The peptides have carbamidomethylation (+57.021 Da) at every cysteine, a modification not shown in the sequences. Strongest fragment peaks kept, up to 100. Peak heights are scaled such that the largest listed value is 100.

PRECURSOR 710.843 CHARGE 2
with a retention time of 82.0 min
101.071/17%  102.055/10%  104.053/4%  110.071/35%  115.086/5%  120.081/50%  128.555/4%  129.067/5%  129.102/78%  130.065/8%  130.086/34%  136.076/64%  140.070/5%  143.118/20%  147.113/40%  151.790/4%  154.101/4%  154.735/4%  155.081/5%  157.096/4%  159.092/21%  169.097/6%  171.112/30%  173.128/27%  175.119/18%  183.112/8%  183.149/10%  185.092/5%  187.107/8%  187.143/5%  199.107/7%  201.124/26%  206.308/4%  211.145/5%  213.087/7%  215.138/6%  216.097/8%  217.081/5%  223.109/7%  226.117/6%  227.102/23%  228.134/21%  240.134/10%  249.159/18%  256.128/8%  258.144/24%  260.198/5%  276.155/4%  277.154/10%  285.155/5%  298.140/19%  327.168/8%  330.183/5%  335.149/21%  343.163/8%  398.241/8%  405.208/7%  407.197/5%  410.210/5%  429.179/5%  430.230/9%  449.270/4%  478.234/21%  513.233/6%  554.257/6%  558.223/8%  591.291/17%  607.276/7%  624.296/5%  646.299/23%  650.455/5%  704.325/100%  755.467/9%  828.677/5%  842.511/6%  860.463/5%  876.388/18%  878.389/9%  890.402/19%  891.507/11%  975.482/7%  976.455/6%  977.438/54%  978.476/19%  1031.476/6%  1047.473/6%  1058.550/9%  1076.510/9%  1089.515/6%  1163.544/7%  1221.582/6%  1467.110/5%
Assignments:
- 147.113: y1 +K
- 276.155: y2 +E
- 407.197: y3 +M
- 478.234: y4 +A
- 607.276: y5 +E
- 704.325: y6 +P
- 890.402: y7 +W
- 977.438: y8 +S
- 1076.510: y9 +V
- 1163.544: y10 +S
- 171.112: b2 +LG
- 258.144: b3 +S
- 129.102: y1-H2O
- 130.086: y1-NH3
- 240.134: b3-H2O
- 327.168: b4-H2O
- 143.118: a2
- 298.140: PEA internal
- 429.179: PEAM internal
- 558.223: PEAME internal
- 102.055: imm(E)
- 104.053: imm(M)
- 159.092: imm(W)
ID: LGSSVSWPEAMEK (99%)
Modified residues: none | Calculated mass: 1419.6704 Da | Bonds covered: 11 of 12 | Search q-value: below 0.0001 | Source protein: Angiotensin-converting enzyme (MEDL_47235, A0A8S3TXQ6) | Protein positions: 140-152 | Organism: Mytilus edulis | Order taken from the database: L1-G2

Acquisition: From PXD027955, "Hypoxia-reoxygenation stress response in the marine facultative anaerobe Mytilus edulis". Taxonomy: Mytilus edulis. Experimental condition: material: digestive gland mitochondria; extract: phosphoprotein enrichment; treatment: hypoxia-reoxygenation (10 min anoxia, 15 min reoxygenation). The sample was digested using trypsin. Analysis was carried out on Q Exactive.